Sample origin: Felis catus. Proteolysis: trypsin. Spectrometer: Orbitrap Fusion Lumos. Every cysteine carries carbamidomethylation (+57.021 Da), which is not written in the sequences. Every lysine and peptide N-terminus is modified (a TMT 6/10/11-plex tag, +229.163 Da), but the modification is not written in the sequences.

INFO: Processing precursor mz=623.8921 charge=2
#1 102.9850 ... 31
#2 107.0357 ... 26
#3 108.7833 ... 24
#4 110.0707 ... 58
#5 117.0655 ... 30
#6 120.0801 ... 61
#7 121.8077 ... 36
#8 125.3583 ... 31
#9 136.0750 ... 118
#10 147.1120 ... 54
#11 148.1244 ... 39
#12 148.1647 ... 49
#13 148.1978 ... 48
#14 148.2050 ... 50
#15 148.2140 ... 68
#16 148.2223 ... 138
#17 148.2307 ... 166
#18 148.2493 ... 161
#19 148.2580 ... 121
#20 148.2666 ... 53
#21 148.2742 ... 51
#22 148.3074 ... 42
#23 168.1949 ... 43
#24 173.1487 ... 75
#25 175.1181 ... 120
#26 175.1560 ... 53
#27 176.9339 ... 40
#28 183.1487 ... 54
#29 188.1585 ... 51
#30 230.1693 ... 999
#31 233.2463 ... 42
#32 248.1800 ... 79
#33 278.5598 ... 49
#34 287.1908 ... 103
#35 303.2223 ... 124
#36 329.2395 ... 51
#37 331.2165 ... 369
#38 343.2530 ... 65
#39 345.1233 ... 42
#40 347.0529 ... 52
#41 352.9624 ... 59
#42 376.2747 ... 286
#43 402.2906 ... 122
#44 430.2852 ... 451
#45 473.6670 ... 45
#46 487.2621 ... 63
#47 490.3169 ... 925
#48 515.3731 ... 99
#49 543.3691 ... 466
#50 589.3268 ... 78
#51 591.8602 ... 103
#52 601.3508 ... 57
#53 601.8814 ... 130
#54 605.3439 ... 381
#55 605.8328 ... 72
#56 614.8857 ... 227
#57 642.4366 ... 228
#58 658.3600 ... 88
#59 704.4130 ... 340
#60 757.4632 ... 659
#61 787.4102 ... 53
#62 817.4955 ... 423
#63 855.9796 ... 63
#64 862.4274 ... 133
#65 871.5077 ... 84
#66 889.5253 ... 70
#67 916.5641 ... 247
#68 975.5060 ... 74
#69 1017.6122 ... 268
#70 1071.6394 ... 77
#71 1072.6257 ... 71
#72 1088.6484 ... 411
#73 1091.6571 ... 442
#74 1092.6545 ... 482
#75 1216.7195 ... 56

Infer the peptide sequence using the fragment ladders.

The neutral mass calculated from the precursor m/z 623.8921 and charge 2+ is 1245.770 Da.

Take water plus a proton (19.018) as the start and read the y series from the C-terminus:
y1 376.2747: +357.2569 = K(+229.16)
y2 490.3169: +114.0422 = N
y3 605.3439: +115.0270 = D
y4 704.4130: +99.0691 = V
y5 817.4955: +113.0825 = L/I
y6 916.5641: +99.0686 = V
End of the y ladder to MH+: 330.21 = T with the terminal +229.16

In the b series, reading runs from the N-terminus and begins at a proton (1.007):
b1 331.2165: +330.2092 = T with the terminal +229.16
b2 430.2852: +99.0687 = V
b3 543.3691: +113.0839 = L/I
b4 642.4366: +99.0675 = V
b5 757.4632: +115.0266 = D
b6 871.5077: +114.0445 = N
From the last b ion up to MH+ less water: 357.26 = K(+229.16)

The spectrum matches TVLVDNK, whose calculated mass is 1245.770 Da. The masses do not tell L from I, so that choice is not read from the ladders.

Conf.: firm, 99%
Fragment ions:
230.1693: cleaved tag
303.2223: a1
331.2165: b1
376.2747: y1
402.2906: a2
430.2852: b2
490.3169: y2
515.3731: a3
543.3691: b3
605.3439: y3
614.8857: precursor-H2O^2+
642.4366: b4
704.4130: y4
757.4632: b5
817.4955: y5
871.5077: b6
916.5641: y6